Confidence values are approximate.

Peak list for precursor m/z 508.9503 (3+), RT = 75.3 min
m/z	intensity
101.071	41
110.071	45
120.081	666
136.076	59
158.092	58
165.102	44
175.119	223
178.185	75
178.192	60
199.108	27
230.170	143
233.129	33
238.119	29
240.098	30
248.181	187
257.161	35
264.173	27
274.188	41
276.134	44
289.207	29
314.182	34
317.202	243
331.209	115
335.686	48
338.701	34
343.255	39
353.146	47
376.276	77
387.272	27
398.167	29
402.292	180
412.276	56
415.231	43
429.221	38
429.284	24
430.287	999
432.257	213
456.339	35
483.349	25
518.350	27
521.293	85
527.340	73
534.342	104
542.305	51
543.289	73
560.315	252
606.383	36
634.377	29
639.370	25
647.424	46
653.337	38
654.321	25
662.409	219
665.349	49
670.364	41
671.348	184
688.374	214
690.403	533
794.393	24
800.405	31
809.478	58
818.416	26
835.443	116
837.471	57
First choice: [TMT6plex]-SIPYFQQTGVR, 0.99
Modifications: a TMT 6/10/11-plex tag on the N-terminus | Molecular formula: C67[13C]4H110N17[15N]O19 | Protein match: Phosphoglucomutase-1 (PGM1, P36871) | Species: Homo sapiens
Assigned peaks: Imm-Q (101.071), Imm-F (120.081), Imm-Y (136.076), y(1)-17 (158.092), y(1) (175.119), intact tag (230.170), y(2)-17 (257.161), y(2) (274.188), internal FQ (276.134), a(1) (289.207), y(3)-17 (314.182), b(1) (317.202), y(3) (331.209), y(6)-18^2 (335.686), a(2) (402.292), b(2)-18 (412.276), y(4)-17 (415.231), b(2) (430.287), y(4) (432.257), b(3) (527.340), y(5)-18 (542.305), y(5)-17 (543.289), y(5) (560.315), a(4) (662.409), y(6)-18 (670.364), y(6)-17 (671.348), y(6) (688.374), b(4) (690.403), a(5) (809.478), y(7)-17 (818.416), y(7) (835.443), b(5) (837.471)

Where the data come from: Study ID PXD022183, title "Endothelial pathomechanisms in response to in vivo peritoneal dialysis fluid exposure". Taxonomy: Homo sapiens. Protease: trypsin. Acquisition details: instrument Q Exactive, fragmentation HCD.